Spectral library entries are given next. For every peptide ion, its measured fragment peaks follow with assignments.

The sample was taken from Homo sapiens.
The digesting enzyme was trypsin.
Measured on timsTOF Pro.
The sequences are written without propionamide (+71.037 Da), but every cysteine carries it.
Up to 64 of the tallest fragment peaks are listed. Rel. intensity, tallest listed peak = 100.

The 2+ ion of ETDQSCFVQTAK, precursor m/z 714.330
244.097 7
310.110 9
319.199 27 y3
327.134 6
328.118 11 b3-H2O
329.111 7
345.142 27 internal TDQ
364.162 10
409.158 5 internal SCF
415.167 7
418.242 5
421.193 8 internal CFV
428.180 8
429.251 14 y4-H2O
430.233 14 y4-NH3
447.258 48 y4
456.172 15 b4-H2O
462.161 6
507.185 5
508.169 11
508.216 6
521.261 7
524.251 5
525.197 18
526.182 6
529.292 5 y5-NH3
532.768 6 y9-H2O++
534.755 5
541.773 12 y9++
543.201 15 b5-H2O
543.771 5
545.279 4
546.323 43 y5
547.333 13
561.217 8 b5
587.731 5
594.217 8
599.287 9 y10++
599.797 5
605.291 5
612.230 6
641.803 5
649.803 4 y11++
650.313 4
665.290 5
677.374 5
682.218 4
693.394 58 y6
700.252 11
707.384 5
759.298 7
761.276 5
791.297 6
850.414 5 y7-NH3
867.442 70 y7
868.460 7
937.446 8 y8-NH3
954.471 100 y8
964.390 5 b8-NH3
1065.502 8 y9-NH3
1082.538 7 y9
1083.526 4
1197.556 21 y10
1199.573 5
Probability correct: 99%

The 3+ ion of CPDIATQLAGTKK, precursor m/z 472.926
258.187 7
269.124 5
288.174 11
299.171 16
300.113 5
315.130 6
316.165 6
326.171 5 internal PDI
331.127 16
333.195 38
336.163 7
336.673 6
339.167 6
342.577 5
348.687 8
352.189 12
365.184 12
380.186 5
382.213 7
387.136 32 b3
391.685 7
397.209 8 internal PDIA
402.166 15
425.714 8
432.263 38
433.281 19 y4
434.279 10
443.272 5
451.221 6
469.247 9
469.278 5
471.303 6
486.300 7 y5-H2O
500.219 31 b4
504.314 75 y5
529.287 7
543.263 6 a5
544.262 7
545.352 15
571.256 44 b5
616.380 25
617.398 49 y6
621.868 5 y12++
622.861 6
626.371 8
638.358 5
648.864 9
650.399 12
654.294 20 b6-H2O
672.302 13 b6
689.328 6
696.372 5
700.394 7
713.398 12
728.430 7 y7-NH3
730.425 100
745.457 8 y7
747.451 22
817.386 5
841.457 8
842.453 10
846.498 21 y8
899.535 5 y9-H2O
917.544 23 y9
Probability correct: 99%